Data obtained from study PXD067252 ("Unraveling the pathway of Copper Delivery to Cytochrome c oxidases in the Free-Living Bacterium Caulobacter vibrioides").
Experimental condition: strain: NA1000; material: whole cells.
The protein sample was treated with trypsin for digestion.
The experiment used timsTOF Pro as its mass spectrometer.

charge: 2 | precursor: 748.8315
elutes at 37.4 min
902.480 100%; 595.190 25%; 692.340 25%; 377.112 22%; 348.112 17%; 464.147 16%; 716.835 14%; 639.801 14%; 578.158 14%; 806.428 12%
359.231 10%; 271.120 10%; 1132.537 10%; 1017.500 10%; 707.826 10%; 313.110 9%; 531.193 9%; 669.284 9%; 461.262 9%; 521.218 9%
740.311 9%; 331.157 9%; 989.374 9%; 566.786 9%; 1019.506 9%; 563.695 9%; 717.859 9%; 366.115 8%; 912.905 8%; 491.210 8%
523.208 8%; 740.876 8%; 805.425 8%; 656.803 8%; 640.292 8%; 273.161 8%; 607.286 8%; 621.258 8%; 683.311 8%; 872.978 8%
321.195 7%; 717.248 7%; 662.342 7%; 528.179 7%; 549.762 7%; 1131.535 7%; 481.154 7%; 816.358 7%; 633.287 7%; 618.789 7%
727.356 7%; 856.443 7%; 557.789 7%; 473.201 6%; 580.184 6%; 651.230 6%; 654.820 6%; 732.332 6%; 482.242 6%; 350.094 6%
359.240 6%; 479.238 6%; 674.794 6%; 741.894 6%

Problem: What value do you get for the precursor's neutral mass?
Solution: (m/z − 1.00728) × 2 = 1495.648 Da.

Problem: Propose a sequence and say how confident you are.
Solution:
1) MSM(+15.99)NDPLSDMIAR, 95%

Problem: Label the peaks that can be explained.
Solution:
359.240  y3
366.115  b3
377.112  int M(+15.99)ND
464.147  int SM(+15.99)ND
578.158  b5-NH3
595.190  b5
639.801  y11²⁺
674.794  y12-NH3²⁺
683.311  y12²⁺
692.340  y6
716.835  precursor-CH4SO²⁺
740.311  precursor-NH3²⁺
805.425  y7
902.480  y8
989.374  b9-H2O
1017.500  y9
1131.535  y10

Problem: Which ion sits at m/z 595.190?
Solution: m/z 595.190, ion b5, the first 5 residues (MSMND), charge 1+.

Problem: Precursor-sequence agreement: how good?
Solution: m/z (calc) = 748.8307; error = +1.0 ppm.

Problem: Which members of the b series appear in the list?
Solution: b3 and b5.